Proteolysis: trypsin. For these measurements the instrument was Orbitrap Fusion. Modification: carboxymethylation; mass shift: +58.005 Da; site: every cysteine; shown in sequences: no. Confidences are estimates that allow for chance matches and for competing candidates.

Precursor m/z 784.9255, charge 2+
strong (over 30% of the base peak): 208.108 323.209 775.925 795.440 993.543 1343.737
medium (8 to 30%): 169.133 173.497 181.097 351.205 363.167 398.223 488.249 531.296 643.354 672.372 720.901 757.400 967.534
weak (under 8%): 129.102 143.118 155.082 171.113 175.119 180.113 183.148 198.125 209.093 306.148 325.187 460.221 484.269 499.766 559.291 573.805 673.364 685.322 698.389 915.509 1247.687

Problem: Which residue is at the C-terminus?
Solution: Residue: arginine (R).

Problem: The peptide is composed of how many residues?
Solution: 15 residues in total.

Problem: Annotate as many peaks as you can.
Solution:
155.082: internal PG
175.119: y1
198.125: a2
208.108: b2-H2O
209.093: b2-NH3
306.148: b3-NH3
351.205: internal PGPV
363.167: b4-NH3
398.223: y7 2+
460.221: b5-NH3
488.249: y4
559.291: b6-NH3
672.372: y13 2+
673.364: b7
698.389: y6
720.901: y14 2+
757.400: b8-NH3
775.925: precursor-H2O 2+
795.440: y7
993.543: y9
1247.687: b13-H2O
1343.737: y13

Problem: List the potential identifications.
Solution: QPPGPVPTPPLPSER
Reliability: 99%

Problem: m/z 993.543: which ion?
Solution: m/z 993.543 corresponds to y9, i.e. the last 9 residues (PTPPLPSER), charge 1+.

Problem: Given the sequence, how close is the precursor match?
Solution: m/z calculated: 784.9252. Resulting error: +0.4 ppm.

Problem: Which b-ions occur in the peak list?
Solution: b7.

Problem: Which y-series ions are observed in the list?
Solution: y1, y4, y6, y7, y9, y13 and y14.